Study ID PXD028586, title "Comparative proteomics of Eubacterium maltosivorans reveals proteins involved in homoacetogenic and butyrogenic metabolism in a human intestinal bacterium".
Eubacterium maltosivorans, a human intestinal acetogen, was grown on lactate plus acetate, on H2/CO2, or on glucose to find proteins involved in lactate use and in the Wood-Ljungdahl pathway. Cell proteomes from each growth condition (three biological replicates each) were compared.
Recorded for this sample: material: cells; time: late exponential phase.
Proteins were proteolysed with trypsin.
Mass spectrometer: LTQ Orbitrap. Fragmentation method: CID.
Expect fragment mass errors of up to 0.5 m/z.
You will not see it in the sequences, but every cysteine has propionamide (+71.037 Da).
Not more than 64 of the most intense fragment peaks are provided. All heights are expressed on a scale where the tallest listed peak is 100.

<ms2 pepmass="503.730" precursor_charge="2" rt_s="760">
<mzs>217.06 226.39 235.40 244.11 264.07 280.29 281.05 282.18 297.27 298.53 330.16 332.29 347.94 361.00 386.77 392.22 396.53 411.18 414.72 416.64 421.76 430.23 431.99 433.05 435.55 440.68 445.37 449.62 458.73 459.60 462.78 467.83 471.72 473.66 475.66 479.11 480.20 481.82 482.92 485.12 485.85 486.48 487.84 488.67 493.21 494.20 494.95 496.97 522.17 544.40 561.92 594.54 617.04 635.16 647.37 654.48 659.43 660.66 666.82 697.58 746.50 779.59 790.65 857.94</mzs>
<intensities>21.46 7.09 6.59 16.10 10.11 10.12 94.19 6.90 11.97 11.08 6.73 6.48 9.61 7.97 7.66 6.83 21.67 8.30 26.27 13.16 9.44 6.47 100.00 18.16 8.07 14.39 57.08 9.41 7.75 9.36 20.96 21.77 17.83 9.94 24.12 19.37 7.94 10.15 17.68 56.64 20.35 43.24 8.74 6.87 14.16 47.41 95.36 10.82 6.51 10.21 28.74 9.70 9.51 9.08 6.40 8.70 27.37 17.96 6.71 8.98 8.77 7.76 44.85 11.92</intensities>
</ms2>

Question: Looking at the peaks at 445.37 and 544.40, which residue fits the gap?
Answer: The residue matching the gap of 99.03 is valine (V), residue mass 99.07.

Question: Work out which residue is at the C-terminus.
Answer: Lysine (K)

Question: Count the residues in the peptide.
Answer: The peptide has 9 residues.

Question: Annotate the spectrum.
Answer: b2 (217.06), y4 (445.37), precursor-18^2 (494.95), y5 (544.40), y6 or b6 (659.43), y7 (790.65)

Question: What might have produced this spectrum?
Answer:
- SEMDVPNSK	firm

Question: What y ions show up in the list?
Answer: y4, y5 and y7.

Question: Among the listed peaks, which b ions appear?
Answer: b2.

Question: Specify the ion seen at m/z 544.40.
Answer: The signal at m/z 544.40 corresponds to y5, namely the last 5 residues (VPNSK), charge 1+.